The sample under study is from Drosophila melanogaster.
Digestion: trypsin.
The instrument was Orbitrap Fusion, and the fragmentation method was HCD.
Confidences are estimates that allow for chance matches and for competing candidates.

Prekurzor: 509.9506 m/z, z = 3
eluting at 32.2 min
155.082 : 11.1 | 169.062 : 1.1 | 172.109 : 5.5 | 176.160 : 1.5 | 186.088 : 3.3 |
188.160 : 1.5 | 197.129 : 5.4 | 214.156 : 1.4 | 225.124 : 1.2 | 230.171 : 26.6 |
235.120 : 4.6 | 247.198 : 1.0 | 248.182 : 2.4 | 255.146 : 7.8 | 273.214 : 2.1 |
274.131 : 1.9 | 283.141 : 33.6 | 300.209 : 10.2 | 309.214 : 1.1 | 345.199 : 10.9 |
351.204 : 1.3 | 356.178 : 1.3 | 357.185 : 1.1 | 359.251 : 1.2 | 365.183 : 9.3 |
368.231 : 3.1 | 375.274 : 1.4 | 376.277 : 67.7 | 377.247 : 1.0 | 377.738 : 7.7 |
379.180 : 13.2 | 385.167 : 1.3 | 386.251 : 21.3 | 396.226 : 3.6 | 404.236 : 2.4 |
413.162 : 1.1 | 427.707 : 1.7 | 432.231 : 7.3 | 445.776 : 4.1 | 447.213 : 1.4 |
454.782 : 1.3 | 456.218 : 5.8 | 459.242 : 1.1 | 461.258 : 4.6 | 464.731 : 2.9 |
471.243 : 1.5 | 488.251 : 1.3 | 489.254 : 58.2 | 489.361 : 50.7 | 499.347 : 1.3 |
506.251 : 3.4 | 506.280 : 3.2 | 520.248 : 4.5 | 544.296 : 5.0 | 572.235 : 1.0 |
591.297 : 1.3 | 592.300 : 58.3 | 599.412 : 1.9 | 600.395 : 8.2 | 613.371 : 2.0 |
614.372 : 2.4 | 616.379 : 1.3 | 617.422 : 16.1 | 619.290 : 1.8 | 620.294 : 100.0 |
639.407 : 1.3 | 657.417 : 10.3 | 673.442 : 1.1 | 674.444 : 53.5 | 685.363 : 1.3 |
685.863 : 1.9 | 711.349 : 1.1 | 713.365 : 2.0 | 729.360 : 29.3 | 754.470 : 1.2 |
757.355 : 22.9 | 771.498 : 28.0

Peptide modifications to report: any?
Yes. To be listed: a TMT 6/10/11-plex tag on the N-terminus and a TMT 6/10/11-plex tag on K10.

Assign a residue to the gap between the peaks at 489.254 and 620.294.
The match is methionine (M): gap 131.040, residue mass 131.040.

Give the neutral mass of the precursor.
First m/z − 1.00728, then × 3: 1526.830 Da.

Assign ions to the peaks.
155.082 = int(PG); 186.088 = int(GQ); 230.171 = cleaved tag; 235.120 = int(HP); 283.141 = int(PGQ); 309.214 = y(3)(2+); 345.199 = b(1); 359.251 = y(1)-NH3; 376.277 = y(1); 377.738 = y(5)-NH3(2+); 379.180 = b(5)(2+); 386.251 = y(5)(2+); 396.226 = int(PGQL); 404.236 = a(2); 413.162 = int(SGMH); 427.707 = b(6)(2+); 432.231 = b(2); 447.213 = b(7)-H2O(2+); 454.782 = y(6)(2+); 456.218 = b(7)(2+); 461.258 = a(3); 471.243 = b(3)-H2O; 489.254 = b(3); 489.361 = y(2); 520.248 = b(8)(2+); 592.300 = a(4); 599.412 = y(3)-H2O; 600.395 = y(3)-NH3; 617.422 = y(3); 620.294 = b(4); 657.417 = y(4)-NH3; 674.444 = y(4); 729.360 = a(5); 754.470 = y(5)-NH3; 757.355 = b(5); 771.498 = y(5)

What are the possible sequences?
[TMT6plex]-DSGMHPGQLK[TMT6plex]
ID confidence: 0.99
Next best: n/a

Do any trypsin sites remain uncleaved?
Missed sites: 0.

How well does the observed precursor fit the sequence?
The theoretical value, m/z 509.9500, yields a relative error of +1.2 ppm.